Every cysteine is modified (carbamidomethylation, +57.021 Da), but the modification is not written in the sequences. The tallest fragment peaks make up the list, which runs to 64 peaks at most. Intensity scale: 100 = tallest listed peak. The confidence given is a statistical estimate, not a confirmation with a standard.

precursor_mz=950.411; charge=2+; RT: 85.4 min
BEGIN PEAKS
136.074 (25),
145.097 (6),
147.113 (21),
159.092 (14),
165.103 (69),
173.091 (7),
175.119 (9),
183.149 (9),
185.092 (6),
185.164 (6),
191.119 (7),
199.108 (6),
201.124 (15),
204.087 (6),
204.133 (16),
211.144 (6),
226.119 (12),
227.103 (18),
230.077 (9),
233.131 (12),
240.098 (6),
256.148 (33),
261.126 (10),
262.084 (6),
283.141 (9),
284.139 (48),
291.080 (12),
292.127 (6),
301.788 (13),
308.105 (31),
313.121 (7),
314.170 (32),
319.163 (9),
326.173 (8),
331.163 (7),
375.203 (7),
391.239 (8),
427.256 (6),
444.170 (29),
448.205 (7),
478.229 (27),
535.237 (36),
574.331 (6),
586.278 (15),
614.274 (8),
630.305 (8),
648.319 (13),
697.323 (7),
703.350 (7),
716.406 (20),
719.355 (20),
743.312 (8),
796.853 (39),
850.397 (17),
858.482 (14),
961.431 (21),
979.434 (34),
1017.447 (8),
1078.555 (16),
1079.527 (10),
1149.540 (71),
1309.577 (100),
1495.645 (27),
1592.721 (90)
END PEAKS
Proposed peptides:
1) FCPWCGLEMALSEDGK	high, 99%
Mods: only the fixed ones
Monoisotopic mass: 1898.8001 Da
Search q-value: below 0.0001
Source protein: Uncharacterized protein (SMACR_07457, A0A8S8ZH71)
Location: 1379-1394
Species: Sordaria macrospora
Residues the ladder does not order: F1-C2, G6-L7
Matched peaks:
y12	1309.577
y14	1592.721
y11	1149.540
int PW	284.139
y14^2+	796.853
y5	535.237
y9	979.434
b2	308.105
int CPW	444.170
y13	1495.645
y9-18	961.431
y1	147.113
y7	719.355
y8	850.397
y2	204.133
int LS	201.124
immonium W	159.092
y6	648.319
y3	319.163
int PWCGL	614.274
y6-18	630.305
y4	448.205

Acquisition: Species: Sordaria macrospora. Conditions of this sample: strain: R19027 (wild type); genotype: wild type; genome: PRJNA391581; material: mycelium; time: 7 days; medium: BMM liquid medium; method: trypsin digestion, pH 8. Peptides were produced with trypsin as the protease.